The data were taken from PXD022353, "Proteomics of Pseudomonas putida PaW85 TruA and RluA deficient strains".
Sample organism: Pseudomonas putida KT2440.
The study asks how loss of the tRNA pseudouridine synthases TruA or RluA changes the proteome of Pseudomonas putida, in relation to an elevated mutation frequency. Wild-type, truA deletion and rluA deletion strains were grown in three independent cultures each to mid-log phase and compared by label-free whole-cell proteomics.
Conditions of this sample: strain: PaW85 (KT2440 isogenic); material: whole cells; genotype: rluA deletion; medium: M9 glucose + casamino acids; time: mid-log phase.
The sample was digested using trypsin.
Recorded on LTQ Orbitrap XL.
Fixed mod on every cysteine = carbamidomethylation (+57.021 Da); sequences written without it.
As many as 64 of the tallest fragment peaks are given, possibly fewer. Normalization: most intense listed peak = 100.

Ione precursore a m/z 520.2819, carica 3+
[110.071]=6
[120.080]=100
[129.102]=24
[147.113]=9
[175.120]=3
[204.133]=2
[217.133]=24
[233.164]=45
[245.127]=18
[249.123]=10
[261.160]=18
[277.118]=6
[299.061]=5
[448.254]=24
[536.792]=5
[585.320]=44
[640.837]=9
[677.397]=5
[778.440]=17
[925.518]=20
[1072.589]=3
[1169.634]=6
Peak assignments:
147.113 y1
204.133 y2
448.254 y4
677.397 y6
778.440 y7
925.518 y8
1072.589 y9
536.792 y9^2
1169.634 y10
585.320 y10^2
261.160 b2
129.102 y1-18
640.837 y11-18^2
233.164 a2
217.133 PF-28 internal
245.127 PF internal
249.123 FT internal
277.118 FE internal
120.080 immonium F
Putative peptide: IFEPFFTTKPFGK 99%
Mods: none | Formula: C79H111N15O18 | Mass error: +0.5 ppm | Share of listed intensity explained: 97% | Backbone bonds with an ion: 9 of 12 | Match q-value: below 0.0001 | Order taken from the database: I1-F2, T8-K9, P10-F11